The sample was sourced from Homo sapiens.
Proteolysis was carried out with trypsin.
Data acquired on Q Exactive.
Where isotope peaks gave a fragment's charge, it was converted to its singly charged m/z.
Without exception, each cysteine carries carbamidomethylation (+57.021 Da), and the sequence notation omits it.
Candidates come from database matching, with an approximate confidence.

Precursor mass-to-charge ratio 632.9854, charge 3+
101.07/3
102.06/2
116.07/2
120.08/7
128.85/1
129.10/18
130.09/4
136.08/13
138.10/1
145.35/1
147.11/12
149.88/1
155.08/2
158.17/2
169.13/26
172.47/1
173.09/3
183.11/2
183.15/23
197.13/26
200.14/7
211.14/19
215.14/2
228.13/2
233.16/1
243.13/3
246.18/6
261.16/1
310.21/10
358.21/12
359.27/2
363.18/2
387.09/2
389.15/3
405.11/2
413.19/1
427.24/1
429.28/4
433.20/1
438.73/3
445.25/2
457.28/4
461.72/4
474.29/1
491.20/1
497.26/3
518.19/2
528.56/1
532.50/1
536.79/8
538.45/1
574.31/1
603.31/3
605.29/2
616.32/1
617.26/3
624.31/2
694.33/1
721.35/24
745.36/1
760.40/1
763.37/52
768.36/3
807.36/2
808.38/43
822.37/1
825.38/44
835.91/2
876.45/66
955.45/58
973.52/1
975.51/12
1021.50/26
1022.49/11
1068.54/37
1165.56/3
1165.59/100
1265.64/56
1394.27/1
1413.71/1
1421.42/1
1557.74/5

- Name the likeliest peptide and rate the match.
  AKFEEYGPVIECDIVK
ID confidence: very strong
Not ruled out: none

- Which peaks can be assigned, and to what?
  102.06: imm(E), 120.08: imm(F), 129.10: y1-H2O, 130.09: y1-NH3, 136.08: imm(Y), 147.11: y1, 183.11: b2-NH3, 200.14: b2, 246.18: y2, 310.21: int. PVI, 359.27: y3, 387.09: int. ECD-H2O, 389.15: int. CDI, 405.11: int. ECD, 413.19: b7++, 438.73: y7++, 461.72: b8++, 474.29: y4, 518.19: int. IECD, 536.79: y9++, 605.29: b5, 616.32: y5-H2O, 745.36: y6-H2O, 763.37: y6, 768.36: b6, 807.36: b7-H2O, 825.38: b7, 876.45: y7, 975.51: y8, 1021.50: b9

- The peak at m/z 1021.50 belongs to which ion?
  The ion b9 gives the peak at m/z 1021.50; it corresponds to the first 9 residues (AKFEEYGPV), charge 1+.

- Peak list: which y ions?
  y1, y2, y3, y4, y6, y7, y8 and y9.

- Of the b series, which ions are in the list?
  b2, b5, b6, b7, b8 and b9.